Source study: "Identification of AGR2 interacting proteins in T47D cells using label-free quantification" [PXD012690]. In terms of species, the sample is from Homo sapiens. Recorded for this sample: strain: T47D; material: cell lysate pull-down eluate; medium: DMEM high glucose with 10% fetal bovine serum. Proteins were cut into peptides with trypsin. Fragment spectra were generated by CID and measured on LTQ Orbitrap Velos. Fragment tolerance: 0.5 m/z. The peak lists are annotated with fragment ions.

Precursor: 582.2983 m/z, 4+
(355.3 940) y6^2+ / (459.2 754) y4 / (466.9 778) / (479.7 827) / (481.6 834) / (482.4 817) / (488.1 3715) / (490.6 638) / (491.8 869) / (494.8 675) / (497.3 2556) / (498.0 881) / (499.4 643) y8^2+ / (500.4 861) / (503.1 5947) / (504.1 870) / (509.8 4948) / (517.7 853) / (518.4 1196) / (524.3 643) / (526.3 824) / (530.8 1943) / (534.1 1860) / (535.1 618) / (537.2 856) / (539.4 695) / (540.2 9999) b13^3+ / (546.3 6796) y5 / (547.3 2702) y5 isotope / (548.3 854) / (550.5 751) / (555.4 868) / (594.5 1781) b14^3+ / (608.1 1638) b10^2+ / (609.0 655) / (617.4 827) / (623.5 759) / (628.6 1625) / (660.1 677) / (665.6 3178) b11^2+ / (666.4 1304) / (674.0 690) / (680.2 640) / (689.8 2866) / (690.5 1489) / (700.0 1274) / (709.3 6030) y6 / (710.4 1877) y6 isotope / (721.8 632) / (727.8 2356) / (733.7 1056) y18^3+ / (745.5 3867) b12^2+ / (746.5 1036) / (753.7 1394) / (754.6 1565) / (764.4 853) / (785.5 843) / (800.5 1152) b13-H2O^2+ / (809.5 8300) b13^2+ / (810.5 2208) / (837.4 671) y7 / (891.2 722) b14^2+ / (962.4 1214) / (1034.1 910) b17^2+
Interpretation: KPLM(+15.99)VIHHLEDC(+57.02)QYSQALK
Conf.: very high
Could also be: none found
Modified residues: oxidation on M4 and carbamidomethylation on C12
Elemental formula: C102H164N28O30S2
Monoisotopic mass: 2325.1610 Da
Mass error: +1.3 ppm
Matched intensity: 46%
Cleavages seen: 8 of 18
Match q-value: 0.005
Protein's organism: Homo sapiens
Precursor neutral mass: 2325.164 Da
Order not shown by the fragments: P2-E10, Q16-A17, L18-K19